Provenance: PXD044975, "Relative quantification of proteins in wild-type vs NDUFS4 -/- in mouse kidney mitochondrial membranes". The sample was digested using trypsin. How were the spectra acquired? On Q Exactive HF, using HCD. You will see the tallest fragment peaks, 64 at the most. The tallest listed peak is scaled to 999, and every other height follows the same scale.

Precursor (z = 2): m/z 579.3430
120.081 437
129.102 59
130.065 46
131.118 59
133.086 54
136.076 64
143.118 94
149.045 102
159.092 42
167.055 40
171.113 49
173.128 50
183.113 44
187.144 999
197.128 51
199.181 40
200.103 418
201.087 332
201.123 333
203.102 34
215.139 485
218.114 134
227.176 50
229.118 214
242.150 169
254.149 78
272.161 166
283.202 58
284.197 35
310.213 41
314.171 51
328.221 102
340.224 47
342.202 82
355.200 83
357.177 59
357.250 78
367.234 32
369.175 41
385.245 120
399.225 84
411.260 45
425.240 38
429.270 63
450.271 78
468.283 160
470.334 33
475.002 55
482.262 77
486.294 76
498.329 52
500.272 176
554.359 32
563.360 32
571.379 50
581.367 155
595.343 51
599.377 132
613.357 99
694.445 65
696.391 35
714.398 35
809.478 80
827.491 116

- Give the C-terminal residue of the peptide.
  Alanine, written A.

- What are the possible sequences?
  #1 TLLTGLLDLQA | almost certain, 99%

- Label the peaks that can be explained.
  int(GL-CO)	143.12
int(GL)	171.11
a2	187.14
b2-H2O	197.13
int(LL-CO)	199.18
y2-H2O	200.10
y2-NH3	201.09
int(LD-CO)	201.12
b2	215.14
y2	218.11
int(LL)	227.18
int(LD)	229.12
int(LQ)	242.15
int(LTG-H2O)	254.15
int(LTG)	272.16
int(GLL)	284.20
b3-H2O	310.21
y3-NH3	314.17
b3	328.22
int(LLD)	342.20
int(DLQ)	357.18
int(LLTG)	385.25
int(GLLD)	399.23
b4-H2O	411.26
b4	429.27
b5-H2O	468.28
b5	486.29
a6	571.38
b6-H2O	581.37
b6	599.38
b7-H2O	694.45
b8-H2O	809.48
b8	827.49

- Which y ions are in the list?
  y2.